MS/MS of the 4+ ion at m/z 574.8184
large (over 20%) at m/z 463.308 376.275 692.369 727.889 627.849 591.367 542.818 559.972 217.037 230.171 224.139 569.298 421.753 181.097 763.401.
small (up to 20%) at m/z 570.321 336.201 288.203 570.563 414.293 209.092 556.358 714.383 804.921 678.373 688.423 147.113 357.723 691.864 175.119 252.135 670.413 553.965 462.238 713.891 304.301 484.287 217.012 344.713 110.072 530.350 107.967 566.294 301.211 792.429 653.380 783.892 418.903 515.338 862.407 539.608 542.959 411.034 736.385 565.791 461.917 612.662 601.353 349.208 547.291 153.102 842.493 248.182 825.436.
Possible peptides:
* [TMT6plex]-K[TMT6plex]HNETADEAAT[Dehydrated]PQSK[TMT6plex] | fairly confident, 90%
Chemical formula: C90[13C]12H165N24[15N]3O32
Error: +0.8 ppm
Share of listed intensity explained: 58%
Bond coverage: 10 of 14
Protein: Nucleolar and coiled-body phosphoprotein 1 (Nolc1, P41777)
Protein's organism: Rattus norvegicus
Observed mass: 2295.244 Da
Order not fixed by the main ion series: K1-E4, T5-A6
Fragment matches:
110.072	immonium H
153.102	internal T[Dehydrated]P-CO
181.097	internal T[Dehydrated]P
230.171	intact tag
252.135	internal AT[Dehydrated]P
336.201	y4-NH3^2+
344.713	y4^2+
376.275	y1
418.903	b7^3+
421.753	y6^2+
461.917	b8^3+
463.308	y2
484.287	b4^2+
569.298	b12^3+
570.321	b6^2+
570.563	p-NH3^4+
591.367	y3
627.849	b7^2+
670.413	y4-H2O
688.423	y4
692.369	b8^2+
727.889	b9^2+
763.401	b10^2+
804.921	b11^2+
842.493	y6

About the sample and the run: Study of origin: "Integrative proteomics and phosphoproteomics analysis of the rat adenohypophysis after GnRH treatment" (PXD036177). The origin of the sample is Rattus norvegicus. The enzyme used for digestion was trypsin. How were the spectra acquired? On Q Exactive HF, using HCD.